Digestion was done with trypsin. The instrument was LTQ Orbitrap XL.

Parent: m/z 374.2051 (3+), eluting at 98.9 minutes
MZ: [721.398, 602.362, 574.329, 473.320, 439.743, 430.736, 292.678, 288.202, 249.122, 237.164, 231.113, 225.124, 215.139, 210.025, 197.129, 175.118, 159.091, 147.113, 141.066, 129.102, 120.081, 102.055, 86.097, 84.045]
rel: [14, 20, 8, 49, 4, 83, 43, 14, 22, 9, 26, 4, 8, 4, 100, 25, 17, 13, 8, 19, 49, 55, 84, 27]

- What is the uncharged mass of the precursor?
  1119.593 Da, found by subtracting 1.00728 from the m/z and multiplying the difference by 3.

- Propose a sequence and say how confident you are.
  ELEFEGKLR 99%

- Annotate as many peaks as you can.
  y1 +R 175.118
y2 +L 288.202
y4 +GK 473.320
y4²⁺ 237.164
y5 +E 602.362
y7²⁺ +EF 439.743
y5-H2O²⁺ 292.678
y7-H2O²⁺ 430.736
b2-H2O 225.124
a1 102.055
a2 215.139
imm(E-H2O) 84.045
imm(L/I) 86.097
imm(F) 120.081

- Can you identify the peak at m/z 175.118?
  The ion y1 accounts for m/z 175.118: the last residue (R), charge 1+.